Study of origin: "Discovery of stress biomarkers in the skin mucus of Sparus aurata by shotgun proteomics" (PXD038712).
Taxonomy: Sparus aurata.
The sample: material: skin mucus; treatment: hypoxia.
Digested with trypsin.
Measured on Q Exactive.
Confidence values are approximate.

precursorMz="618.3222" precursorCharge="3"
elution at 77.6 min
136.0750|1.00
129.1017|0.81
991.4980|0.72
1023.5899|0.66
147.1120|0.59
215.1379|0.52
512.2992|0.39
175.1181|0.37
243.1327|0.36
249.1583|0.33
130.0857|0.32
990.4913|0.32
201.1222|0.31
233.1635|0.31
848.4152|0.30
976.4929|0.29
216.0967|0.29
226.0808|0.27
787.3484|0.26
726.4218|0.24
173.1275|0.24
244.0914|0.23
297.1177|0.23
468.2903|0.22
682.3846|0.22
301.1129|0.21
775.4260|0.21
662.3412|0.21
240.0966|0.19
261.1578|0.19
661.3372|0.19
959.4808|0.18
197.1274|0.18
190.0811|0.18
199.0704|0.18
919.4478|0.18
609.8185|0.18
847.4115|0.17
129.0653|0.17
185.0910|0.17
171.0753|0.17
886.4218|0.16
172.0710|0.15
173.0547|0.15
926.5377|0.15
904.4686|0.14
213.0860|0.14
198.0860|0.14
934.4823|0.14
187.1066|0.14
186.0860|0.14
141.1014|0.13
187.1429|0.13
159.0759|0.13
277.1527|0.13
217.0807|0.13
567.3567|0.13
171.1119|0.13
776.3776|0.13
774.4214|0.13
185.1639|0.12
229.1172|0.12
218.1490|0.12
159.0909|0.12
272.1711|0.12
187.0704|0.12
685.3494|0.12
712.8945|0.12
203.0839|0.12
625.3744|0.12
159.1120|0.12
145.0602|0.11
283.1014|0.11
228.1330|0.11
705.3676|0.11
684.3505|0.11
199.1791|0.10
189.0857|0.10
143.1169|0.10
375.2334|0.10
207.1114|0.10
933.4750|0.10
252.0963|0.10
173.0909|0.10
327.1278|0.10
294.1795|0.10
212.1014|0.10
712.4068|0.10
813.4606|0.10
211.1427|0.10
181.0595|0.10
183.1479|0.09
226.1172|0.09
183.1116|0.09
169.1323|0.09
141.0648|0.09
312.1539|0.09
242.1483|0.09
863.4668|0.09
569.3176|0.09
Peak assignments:
| m/z | ion |
|---|---|
| 175.1181 | y1 +R |
| 375.2334 | y3 +IS |
| 625.3744 | y5 +HL |
| 726.4218 | y6 +T |
| 926.5377 | y8 +SL |
| 1023.5899 | y9 +P |
| 512.2992 | y9 2+ |
| 569.3176 | y10 2+ +N |
| 712.8945 | y13 2+ +SVT |
| 173.0547 | b2 +DG |
| 301.1129 | b3 +Q |
| 283.1014 | b3-H2O |
| 145.0602 | a2 |
Best hit: DGQQSVTNPSLTHLISR
Posterior probability: 90%
Calculated mass: 1851.9439 Da
Precursor error: +0.5 ppm
Taxon: Sparus aurata
Measured neutral mass: 1851.945 Da
Order taken from the database: D1-G2, S5-T7, S10-L11, H13-L14, I15-S16